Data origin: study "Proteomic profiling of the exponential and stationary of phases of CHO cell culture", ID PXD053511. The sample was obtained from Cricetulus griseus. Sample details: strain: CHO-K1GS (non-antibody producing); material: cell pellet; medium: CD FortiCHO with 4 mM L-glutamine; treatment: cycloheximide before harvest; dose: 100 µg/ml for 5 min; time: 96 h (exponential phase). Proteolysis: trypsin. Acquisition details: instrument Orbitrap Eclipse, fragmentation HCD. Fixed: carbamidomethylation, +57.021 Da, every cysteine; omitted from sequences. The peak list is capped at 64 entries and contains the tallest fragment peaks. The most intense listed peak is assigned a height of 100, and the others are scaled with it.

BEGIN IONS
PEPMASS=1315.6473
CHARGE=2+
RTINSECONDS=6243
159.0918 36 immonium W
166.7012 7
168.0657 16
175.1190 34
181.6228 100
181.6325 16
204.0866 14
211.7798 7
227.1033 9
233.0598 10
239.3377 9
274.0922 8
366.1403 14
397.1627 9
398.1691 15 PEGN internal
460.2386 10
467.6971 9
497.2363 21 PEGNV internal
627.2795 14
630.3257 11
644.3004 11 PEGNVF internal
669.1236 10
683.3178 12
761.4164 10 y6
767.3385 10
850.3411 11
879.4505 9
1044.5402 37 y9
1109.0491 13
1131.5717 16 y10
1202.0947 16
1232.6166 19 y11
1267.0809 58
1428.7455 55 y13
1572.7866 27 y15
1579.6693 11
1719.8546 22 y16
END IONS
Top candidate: EVWPEGNVFGSPVTSPGEEMQLLK
Posterior probability: 90%
Precursor error: +2.5 ppm
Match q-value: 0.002